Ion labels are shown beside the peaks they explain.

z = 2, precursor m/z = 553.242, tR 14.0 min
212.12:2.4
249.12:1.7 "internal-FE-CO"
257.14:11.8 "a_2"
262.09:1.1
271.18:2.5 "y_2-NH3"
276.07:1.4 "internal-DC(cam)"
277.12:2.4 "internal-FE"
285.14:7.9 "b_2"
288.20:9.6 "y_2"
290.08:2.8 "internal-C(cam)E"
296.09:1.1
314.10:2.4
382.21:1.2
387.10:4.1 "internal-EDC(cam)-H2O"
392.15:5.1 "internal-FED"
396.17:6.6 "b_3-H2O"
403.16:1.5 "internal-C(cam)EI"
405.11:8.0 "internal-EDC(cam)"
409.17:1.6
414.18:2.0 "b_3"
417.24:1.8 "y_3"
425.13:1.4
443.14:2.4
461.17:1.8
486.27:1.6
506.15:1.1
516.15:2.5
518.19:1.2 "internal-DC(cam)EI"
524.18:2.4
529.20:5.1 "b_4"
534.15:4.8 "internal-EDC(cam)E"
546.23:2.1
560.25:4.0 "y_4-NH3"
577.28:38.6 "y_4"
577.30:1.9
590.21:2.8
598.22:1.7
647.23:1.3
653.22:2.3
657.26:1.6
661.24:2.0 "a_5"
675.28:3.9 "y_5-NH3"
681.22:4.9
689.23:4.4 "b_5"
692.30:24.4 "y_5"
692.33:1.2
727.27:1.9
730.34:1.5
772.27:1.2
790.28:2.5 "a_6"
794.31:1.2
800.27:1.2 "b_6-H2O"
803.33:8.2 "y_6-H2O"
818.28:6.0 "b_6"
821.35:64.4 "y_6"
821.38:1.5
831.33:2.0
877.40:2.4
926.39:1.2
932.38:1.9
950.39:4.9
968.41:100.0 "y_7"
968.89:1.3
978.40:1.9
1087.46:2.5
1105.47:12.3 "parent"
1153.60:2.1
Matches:
1. HFEDC(cam)EIR - 99%
Formula: C46H68N14O16S
Theoretical neutral mass: 1104.4658 Da
Intensity explained: 83%
Cleavages seen: 6 of 7
Order not shown by the fragments: I7-R8

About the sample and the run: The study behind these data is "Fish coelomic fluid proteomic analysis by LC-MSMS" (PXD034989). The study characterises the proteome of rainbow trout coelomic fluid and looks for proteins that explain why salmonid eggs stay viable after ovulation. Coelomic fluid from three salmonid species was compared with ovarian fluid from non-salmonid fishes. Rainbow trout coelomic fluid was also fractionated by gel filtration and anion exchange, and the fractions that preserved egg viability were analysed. Protein digestion was performed with trypsin. Instrument = timsTOF Pro.